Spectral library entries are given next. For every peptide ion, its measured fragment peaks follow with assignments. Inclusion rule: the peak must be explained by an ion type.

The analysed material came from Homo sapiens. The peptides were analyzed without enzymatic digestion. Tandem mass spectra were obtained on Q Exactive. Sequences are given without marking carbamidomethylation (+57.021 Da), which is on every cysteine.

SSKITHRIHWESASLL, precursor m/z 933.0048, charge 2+
```
159.092; 1 immonium W
201.123; 1 internal SL
303.166; 1 b3
398.238; 1 b4-H2O
416.252; 3 b4
517.301; 1 b5
679.361; 1 b11-H2O++
722.881; 3 b12-H2O++
723.373; 2 b12-NH3++
810.455; 2 b7
923.540; 2 b8
942.472; 5 y8
1060.606; 11 b9
1211.644; 2 y10
1246.681; 7 b10
1348.716; 2 y11
1375.721; 13 b11
1449.750; 6 y12
1462.758; 6 b12
1515.781; 7 b13-H2O
1533.800; 13 b13
1562.863; 2 y13
1602.819; 15 b14-H2O
1620.822; 17 b14
1705.924; 6 a15
1715.899; 14 b15-H2O
1733.906; 20 b15
1864.997; 100 precursor
```
Match confidence: almost certain

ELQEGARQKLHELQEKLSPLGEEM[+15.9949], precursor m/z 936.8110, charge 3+
```
166.053; 3 y1
277.086; 3 y2-H2O
295.096; 2 y2
481.158; 1 y4
691.296; 3 y6
778.332; 1 y7
1016.049; 1 b17++
1059.568; 1 b18++
1153.636; 2 b10
1257.675; 2 b22++
1290.693; 2 b11
1419.754; 3 b12
1532.819; 3 b13
1660.875; 2 b14
1789.913; 3 b15
1918.020; 3 b16
2013.082; 4 b17-H2O
2100.126; 4 b18-H2O
2118.129; 9 b18
2309.221; 2 y20
2328.261; 7 b20
2514.320; 9 b22
2625.390; 1 b23-H2O
2643.380; 17 b23
2808.421; 100 precursor
```
Match confidence: almost certain

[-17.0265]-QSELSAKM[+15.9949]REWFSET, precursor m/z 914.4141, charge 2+
```
102.055; 2 y1-H2O
120.081; 2 immonium F
159.092; 1 immonium W
231.097; 2 y2-H2O
318.130; 1 y3-H2O
328.115; 4 b3
413.203; 3 a4
441.196; 4 b4
510.219; 4 b5-H2O
528.228; 3 b5
580.273; 2 b10++
581.254; 3 b6-H2O
650.806; 1 y10++
781.856; 1 b13-NH3++
845.887; 1 b14-H2O++
846.378; 2 b14-NH3++
954.427; 3 y7
1037.462; 2 y8-CH4SO
1095.536; 1 b10-CH4SO
1101.465; 4 y8
1159.544; 1 b10
1165.565; 2 y9-CH4SO
1229.560; 2 y9
1236.597; 2 y10-CH4SO
1300.600; 2 y10
1323.639; 2 y11-CH4SO
1345.610; 2 b11
1387.636; 3 y11
1464.690; 6 a12
1492.669; 8 b12
1579.726; 4 b13
1644.768; 5 b14-CH4SO
1708.756; 9 b14
1827.819; 100 precursor
```
Match confidence: almost certain